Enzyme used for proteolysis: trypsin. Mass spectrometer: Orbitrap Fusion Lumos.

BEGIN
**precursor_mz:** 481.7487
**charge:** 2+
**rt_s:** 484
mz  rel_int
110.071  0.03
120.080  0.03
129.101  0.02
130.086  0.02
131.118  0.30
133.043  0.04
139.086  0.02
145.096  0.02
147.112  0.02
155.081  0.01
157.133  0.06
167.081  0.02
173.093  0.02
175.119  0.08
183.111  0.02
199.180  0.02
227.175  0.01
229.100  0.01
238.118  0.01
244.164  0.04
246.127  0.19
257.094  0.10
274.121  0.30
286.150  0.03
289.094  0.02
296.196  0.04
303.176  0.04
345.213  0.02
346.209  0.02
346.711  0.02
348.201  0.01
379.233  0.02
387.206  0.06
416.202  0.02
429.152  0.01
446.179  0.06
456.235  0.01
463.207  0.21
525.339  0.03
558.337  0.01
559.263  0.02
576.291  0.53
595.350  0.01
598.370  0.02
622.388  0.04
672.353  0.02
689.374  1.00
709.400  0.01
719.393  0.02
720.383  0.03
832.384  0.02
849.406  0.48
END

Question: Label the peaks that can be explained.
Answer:
175.119 y1
303.176 y2
463.207 y3
576.291 y4
689.374 y5
849.406 y6
274.121 b2
387.206 b3
286.150 y2-NH3
446.179 y3-NH3
559.263 y4-NH3
672.353 y5-NH3
832.384 y6-NH3
246.127 a2
199.180 internal LL-CO
227.175 internal LL
289.094 internal C(cam)Q
133.043 immonium C(cam)

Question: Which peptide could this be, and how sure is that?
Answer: LC(cam)LLC(cam)QR (confident, 99%)

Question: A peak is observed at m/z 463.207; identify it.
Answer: Ion: y3. m/z: 463.207. Corresponds to the last 3 residues (CQR), charge 1+.